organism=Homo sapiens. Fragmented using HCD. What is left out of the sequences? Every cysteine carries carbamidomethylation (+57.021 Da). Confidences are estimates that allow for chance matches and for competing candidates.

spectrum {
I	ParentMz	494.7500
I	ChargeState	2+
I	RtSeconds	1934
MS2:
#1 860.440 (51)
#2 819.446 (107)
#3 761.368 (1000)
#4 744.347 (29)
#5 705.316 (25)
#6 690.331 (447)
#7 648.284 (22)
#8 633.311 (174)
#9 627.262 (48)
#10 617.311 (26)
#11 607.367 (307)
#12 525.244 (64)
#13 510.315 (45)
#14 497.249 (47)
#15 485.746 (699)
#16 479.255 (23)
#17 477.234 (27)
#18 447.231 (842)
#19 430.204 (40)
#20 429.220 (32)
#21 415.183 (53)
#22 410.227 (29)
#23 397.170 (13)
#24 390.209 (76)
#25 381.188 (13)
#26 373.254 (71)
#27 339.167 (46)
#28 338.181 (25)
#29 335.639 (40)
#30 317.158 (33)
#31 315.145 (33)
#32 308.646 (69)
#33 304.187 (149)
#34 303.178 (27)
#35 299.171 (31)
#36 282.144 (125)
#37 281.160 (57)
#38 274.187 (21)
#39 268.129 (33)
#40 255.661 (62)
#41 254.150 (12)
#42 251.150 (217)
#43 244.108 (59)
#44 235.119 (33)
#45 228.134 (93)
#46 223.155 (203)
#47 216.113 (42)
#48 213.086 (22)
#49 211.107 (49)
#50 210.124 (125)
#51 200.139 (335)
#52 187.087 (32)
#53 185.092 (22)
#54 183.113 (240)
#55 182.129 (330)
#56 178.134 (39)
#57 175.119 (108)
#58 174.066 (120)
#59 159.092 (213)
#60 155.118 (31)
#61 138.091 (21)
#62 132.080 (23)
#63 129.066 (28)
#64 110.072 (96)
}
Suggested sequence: QVAGWGSQR
Reliability: confident
Next best: none in contention
Chemical formula: C42H65N15O13; Monoisotopic mass: 987.4886 Da; Precursor mass error: -3.2 ppm; Organism: Homo sapiens; Order taken from the database: none
Assignments: 129.066: internal AG, 159.092: imm W, 175.119: y1, 200.139: a2, 210.124: b2-H2O, 211.107: b2-NH3, 216.113: internal GW-CO, 228.134: b2, 244.108: internal GW, 281.160: b3-H2O, 282.144: b3-NH3, 299.171: b3, 303.178: y2, 308.646: y5-NH3++, 315.145: internal AGW, 317.158: y5++, 338.181: b4-H2O, 339.167: b4-NH3, 381.188: y7++, 390.209: y3, 429.220: y4-H2O, 430.204: y4-NH3, 447.231: y4, 485.746: p-H2O++, 525.244: b5-NH3, 633.311: y5, 690.331: y6, 744.347: y7-NH3, 761.368: y7, 860.440: y8